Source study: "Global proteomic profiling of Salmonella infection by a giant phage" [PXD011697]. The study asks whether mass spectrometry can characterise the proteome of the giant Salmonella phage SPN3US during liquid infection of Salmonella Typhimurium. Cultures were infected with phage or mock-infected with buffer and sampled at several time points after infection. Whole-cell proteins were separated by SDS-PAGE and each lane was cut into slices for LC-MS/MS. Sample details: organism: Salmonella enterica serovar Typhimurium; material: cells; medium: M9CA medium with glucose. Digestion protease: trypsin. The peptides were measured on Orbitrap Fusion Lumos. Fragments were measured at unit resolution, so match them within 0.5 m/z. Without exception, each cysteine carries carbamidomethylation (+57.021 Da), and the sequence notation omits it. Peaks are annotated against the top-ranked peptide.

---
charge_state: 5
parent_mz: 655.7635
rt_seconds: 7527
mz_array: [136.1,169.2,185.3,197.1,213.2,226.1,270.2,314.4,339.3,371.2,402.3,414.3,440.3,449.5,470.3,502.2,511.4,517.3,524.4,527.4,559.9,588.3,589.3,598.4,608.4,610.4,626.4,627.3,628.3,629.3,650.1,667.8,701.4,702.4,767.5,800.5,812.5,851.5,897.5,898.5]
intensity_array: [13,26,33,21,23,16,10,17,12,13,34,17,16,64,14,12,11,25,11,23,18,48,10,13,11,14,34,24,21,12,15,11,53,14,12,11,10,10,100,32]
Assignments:
- a2, 185.3
- b2, 213.2
- y2-H2O, 270.2
- b4, 371.2
- y4, 402.3
- y9^2, 449.5
- b5, 470.3
- y5, 517.3
- b6, 527.4
- y6, 588.3
- y6 M+1, 589.3
- a7, 598.4
- b7-H2O, 608.4
- b7, 626.4
- y7, 701.4
- y7 M+1, 702.4
- y8, 800.5
- b9, 851.5
- y9, 897.5
- y9 M+1, 898.5
Ranked matches:
1. IVTGVGVPQITAVSDAVEALEGTGIPVIADGGIR - probable, 90%
PTMs: none; Molecular formula: C144H244N38O48; Monoisotopic mass: 3273.7820 Da; Matched intensity: 65%; Bonds covered: 12 of 33; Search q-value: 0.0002; Precursor neutral mass: 3273.781 Da